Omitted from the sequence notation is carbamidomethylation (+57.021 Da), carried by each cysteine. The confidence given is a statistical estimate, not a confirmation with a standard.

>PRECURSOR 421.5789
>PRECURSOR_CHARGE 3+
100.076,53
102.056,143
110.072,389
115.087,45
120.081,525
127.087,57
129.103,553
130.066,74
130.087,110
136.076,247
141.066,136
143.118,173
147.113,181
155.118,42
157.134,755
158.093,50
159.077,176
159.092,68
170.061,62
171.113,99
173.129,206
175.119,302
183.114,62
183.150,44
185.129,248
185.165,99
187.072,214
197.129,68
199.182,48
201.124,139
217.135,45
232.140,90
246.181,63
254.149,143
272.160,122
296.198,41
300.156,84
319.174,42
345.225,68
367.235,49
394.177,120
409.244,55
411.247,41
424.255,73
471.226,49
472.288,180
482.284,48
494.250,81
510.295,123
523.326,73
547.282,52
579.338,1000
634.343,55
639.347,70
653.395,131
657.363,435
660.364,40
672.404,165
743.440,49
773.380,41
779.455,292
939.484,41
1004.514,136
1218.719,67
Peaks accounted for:
y1 +R: 175.12
y3 +HV: 411.25
y4 +A: 482.28
y5 +P: 579.34
y7 +SI: 779.46
b2 +GE: 187.07
b3 +I: 300.16
y1-NH3: 158.09
a2: 159.08
a3: 272.16
immonium E: 102.06
immonium H: 110.07
Likeliest peptide: GEIAISIPAHVR, probability 0.99
Mods: none; Calculated monoisotopic mass: 1261.7143 Da; Share of listed intensity explained: 30%; Backbone bonds with an ion: 7 of 11; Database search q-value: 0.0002; Residues the ladder does not order: G1-E2, A4-I5, S6-I7, H10-V11

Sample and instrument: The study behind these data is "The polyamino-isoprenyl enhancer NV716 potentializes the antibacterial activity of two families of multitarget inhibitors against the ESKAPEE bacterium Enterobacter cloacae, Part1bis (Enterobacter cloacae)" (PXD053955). Organism(s): Enterobacter cloacae. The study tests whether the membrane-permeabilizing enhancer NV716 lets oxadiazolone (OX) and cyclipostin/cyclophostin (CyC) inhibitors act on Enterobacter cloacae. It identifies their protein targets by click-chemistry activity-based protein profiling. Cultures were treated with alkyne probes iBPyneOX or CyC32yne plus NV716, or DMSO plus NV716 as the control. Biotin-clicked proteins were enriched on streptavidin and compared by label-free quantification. Sample details: strain: ATCC 23355; material: cell lysate; extract: streptavidin enrichment of click-labelled proteins. Digested with trypsin. Acquisition was done on Q Exactive Plus. The peak lists were processed by MaxQuant, which moves fragments of known charge to their 1+ m/z.